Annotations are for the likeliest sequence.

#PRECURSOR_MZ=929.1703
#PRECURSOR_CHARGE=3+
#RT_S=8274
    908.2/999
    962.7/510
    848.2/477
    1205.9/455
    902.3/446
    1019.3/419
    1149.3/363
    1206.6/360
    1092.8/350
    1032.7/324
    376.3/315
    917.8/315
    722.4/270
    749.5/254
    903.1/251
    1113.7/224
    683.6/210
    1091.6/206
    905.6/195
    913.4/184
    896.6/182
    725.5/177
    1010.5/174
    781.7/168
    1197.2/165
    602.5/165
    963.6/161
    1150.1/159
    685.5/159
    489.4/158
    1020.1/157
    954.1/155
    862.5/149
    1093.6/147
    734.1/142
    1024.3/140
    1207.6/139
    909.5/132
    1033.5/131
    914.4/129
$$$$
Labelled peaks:
* 376.3 = y1
* 489.4 = y2 or y6 2+
* 602.5 = y3
* 683.6 = b10 2+
* 722.4 = b4
* 734.1 = b11 2+
* 749.5 = y4
* 848.2 = b13 2+
* 862.5 = y5
* 962.7 = b15 2+
* 1010.5 = b16-NH3 2+ or b16-H2O 2+
* 1019.3 = b16 2+
* 1032.7 = y16 2+
* 1091.6 = y7
* 1092.8 = b17 2+
* 1149.3 = b18 2+
* 1205.9 = b19 2+
* 1206.6 = y8
* 1207.6 = y8 isotope
Peptide: (tmt)-IIT(fo)HPNFNGNTLDNDIM(ox)LIK(tmt) (75%) / (tmt)-IITHPNFNGNT(fo)LDNDIM(ox)LIK(tmt) (10%)
Observed mass: 2784.489 Da

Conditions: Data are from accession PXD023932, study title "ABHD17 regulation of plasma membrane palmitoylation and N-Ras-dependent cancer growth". Species sampled: Homo sapiens. Sample conditions: strain: OCI-AML3; material: cells. Proteins were digested with trypsin. The method of fragmentation was CID. Expect fragment mass errors of up to 0.5 m/z.